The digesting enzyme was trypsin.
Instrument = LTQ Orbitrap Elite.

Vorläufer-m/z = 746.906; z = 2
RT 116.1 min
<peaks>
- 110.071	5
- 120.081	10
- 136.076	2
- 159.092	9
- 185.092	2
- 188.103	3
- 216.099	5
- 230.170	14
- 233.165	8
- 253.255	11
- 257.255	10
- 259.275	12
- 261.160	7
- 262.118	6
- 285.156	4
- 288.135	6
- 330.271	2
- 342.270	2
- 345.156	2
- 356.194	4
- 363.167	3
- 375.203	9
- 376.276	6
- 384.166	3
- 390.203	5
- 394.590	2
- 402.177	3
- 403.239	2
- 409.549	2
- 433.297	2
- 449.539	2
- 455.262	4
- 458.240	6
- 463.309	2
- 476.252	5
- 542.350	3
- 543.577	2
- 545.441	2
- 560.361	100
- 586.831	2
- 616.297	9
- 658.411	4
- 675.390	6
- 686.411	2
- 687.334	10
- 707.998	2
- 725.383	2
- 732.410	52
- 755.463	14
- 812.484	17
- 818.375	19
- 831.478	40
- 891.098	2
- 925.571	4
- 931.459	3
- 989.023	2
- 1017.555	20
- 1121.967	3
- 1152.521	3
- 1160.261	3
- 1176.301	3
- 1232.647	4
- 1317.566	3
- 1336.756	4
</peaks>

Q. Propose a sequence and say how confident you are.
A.
1) IFNTWVGDPSK[TMT6plex], probability 99%

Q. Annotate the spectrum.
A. 376.276 y1 | 463.309 y2 | 560.361 y3 | 675.390 y4 | 732.410 y5 | 831.478 y6 | 1017.555 y7 | 1232.647 y9 | 261.160 b2 | 375.203 b3 | 476.252 b4 | 542.350 y3-H2O | 458.240 b4-H2O | 233.165 a2 | 185.092 int(PS) | 188.103 int(NT-CO) | 216.099 int(NT) | 262.118 int(FN) | 288.135 int(TW) | 345.156 int(FNT-H2O) | 363.167 int(FNT) | 384.166 int(NTW-H2O) | 402.177 int(NTW) | 120.081 immonium F | 159.092 immonium W | 230.170 intact tag

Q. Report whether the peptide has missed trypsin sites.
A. There are none.

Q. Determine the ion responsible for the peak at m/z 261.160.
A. The peak at m/z 261.160 is the ion b2, which here means the first 2 residues (IF), charge 1+.

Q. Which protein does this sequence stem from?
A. (S)-3-amino-2-methylpropionate transaminase (MGAL_10B036680, A0A8B6DME3), residues 815 to 825.